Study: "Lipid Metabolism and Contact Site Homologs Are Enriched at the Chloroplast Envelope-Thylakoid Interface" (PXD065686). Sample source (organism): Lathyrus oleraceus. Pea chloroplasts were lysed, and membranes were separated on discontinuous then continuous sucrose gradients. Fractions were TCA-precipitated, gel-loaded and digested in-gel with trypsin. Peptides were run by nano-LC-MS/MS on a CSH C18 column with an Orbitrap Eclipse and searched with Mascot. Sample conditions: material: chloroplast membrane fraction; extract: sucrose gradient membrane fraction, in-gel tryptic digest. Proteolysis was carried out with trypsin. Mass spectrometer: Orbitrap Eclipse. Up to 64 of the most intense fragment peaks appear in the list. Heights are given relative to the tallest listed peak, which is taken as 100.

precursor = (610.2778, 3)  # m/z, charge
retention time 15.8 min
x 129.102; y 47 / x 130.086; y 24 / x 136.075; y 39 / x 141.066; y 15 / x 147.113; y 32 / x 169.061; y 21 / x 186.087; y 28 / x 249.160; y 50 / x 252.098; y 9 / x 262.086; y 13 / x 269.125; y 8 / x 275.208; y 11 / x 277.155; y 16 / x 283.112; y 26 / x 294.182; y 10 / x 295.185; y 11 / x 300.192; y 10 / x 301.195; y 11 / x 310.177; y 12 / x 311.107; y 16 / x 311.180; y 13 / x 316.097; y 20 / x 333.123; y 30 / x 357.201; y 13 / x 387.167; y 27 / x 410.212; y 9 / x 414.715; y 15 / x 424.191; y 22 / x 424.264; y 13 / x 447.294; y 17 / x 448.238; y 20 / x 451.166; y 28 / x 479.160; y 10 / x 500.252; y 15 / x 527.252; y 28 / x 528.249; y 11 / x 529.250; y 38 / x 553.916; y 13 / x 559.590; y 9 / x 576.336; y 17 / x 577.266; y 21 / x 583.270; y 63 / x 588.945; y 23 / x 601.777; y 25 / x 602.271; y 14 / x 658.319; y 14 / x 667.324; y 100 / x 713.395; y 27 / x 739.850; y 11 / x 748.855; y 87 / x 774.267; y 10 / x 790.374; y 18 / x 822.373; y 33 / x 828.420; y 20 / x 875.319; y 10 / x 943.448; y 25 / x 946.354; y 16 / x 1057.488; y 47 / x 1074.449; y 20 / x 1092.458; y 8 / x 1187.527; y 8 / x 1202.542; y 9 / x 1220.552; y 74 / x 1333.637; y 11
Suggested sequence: ANM(+15.99)YIYNDDHETAKK (prob. 99%)
Precursor mass error: +1.0 ppm; Matched intensity: 72%; Bonds covered: 12 of 14; Protein match: Chloroplast lumen common family protein (KIW84_031785, A0A9D5B0S9); Residues: 186-200; Precursor neutral mass: 1827.812 Da; Stretches of unproven order: A1-N2, T12-A13
Labelled peaks: y(11)^2+ at 667.324 | y(12)^2+ at 748.855 | y(10) at 1220.552 | internal YI-CO at 249.160 | y(9) at 1057.488 | y(1)-H2O at 129.102 | imm. Y at 136.075 | y(9)^2+ at 529.250 | y(13)^2+ at 822.373 | y(1) at 147.113 | b(3) at 333.123 | b(2) at 186.087 | y(6) at 713.395 | internal M(+15.99)Y-CO at 283.112 | y(10)-H2O^2+ at 601.777 | y(8) at 943.448 | y(1)-NH3 at 130.086 | parent-CH4SO^3+ at 588.945 | internal M(+15.99)YI at 424.191 | b(2)-NH3 at 169.061 | y(7) at 828.420 | b(3)-NH3 at 316.097 | y(13)-CH4SO^2+ at 790.374 | y(4) at 447.294 | y(5) at 576.336 | internal YI at 277.155 | internal M(+15.99)Y at 311.107 | y(7)^2+ at 414.715 | y(11)-H2O^2+ at 658.319 | y(10)-NH3^2+ at 602.271 | y(6)^2+ at 357.201 | internal NM(+15.99) at 262.086 | y(12)-H2O^2+ at 739.850 | y(2) at 275.208 | y(11) at 1333.637 | b(4)-NH3 at 479.160 | y(10)-H2O at 1202.542 | b(3)-CH4SO at 269.125